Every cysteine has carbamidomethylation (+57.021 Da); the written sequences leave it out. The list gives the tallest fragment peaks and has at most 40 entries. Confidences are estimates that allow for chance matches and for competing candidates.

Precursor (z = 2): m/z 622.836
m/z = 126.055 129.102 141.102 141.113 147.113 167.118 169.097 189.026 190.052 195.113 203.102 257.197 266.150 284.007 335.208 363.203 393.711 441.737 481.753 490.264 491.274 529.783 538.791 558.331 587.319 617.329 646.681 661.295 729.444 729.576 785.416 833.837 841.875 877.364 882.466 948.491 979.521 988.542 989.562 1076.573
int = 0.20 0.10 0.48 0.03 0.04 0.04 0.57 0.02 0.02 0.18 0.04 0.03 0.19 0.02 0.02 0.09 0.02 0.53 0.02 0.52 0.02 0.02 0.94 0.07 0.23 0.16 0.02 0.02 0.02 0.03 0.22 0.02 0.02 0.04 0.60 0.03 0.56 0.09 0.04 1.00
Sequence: APPPPPAPASSQK (99%)
Modified residues: none
Share of listed intensity explained: 89%
Cleavages seen: 7 of 12
Protein's organism: Homo sapiens
Observed mass: 1243.657 Da
Fragment annotation: y1 (147.113), y6 (617.329), y8 (785.416), y9 (882.466), y9^2+ (441.737), y10 (979.521), y10^2+ (490.264), y11 (1076.573), y11^2+ (538.791), y12^2+ (587.319), b2 (169.097), b3 (266.150), b4 (363.203), y1-18 (129.102), y10-17^2+ (481.753), y11-18^2+ (529.783), a2 (141.102), a4 (335.208), int. PP-28 (167.118), int. PP (195.113)

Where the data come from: The sample was prepared from Homo sapiens. Enzyme: trypsin. Precursor fragmentation: HCD.